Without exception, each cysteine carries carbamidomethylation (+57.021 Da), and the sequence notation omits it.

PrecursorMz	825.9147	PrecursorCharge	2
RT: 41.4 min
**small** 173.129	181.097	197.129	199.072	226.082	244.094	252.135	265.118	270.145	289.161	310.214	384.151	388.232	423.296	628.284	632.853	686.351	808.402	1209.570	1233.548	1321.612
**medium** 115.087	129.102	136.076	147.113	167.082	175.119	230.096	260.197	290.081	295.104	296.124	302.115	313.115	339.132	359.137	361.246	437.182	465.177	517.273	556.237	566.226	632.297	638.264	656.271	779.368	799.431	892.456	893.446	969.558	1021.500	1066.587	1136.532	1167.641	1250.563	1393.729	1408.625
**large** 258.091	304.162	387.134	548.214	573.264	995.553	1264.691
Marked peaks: {"175.119": "y1 +R", "304.162": "y2 +E", "573.264": "y5 +PGD", "686.351": "y6 +I", "799.431": "y7 +L", "995.553": "y9 +PV", "1066.587": "y10 +A", "1167.641": "y11 +T", "1264.691": "y12 +P", "632.853": "y12^2", "1393.729": "y13 +E", "258.091": "b2 +PC", "387.134": "b3 +E", "656.271": "b6 +PTA", "556.237": "y5-NH3", "638.264": "b6-H2O", "230.096": "a2", "359.137": "a3", "197.129": "PV internal", "252.135": "PTA-H2O internal", "270.145": "PTA internal", "290.081": "CE internal", "310.214": "PVL internal", "423.296": "PVLI internal"}
Possible identities:
- PCEPTAPVLIPGDER | firm, 99%
PTMs: only the fixed ones; Theoretical neutral mass: 1649.8083 Da; Precursor mass error: +4.0 ppm; Intensity explained: 53%; Backbone bonds with an ion: 10 of 14; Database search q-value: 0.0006; Neutral mass: 1649.815 Da; Order not shown by the fragments: P1-C2, P7-V8, P11-D13

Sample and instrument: Protein digestion was performed with trypsin. Fragmentation used: HCD.